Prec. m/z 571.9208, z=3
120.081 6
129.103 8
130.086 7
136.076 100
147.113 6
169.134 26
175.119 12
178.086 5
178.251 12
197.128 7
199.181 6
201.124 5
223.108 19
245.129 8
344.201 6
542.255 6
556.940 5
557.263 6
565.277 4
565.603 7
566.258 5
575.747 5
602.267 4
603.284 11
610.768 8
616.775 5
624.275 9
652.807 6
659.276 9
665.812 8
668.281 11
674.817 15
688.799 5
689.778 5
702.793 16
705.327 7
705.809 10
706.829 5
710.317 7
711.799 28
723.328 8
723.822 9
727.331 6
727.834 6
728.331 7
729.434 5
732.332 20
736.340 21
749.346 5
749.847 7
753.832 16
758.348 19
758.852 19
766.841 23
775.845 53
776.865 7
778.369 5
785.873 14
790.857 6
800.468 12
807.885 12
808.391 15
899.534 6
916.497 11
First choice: unassigned
Measured neutral mass: 1712.741 Da

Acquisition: The sample was prepared from Moorella thermoacetica ATCC 39073. Recorded for this sample: strain: ATCC 39073. Proteins were subjected to digestion with trypsin. Acquisition details: instrument Orbitrap Fusion Lumos, fragmentation HCD.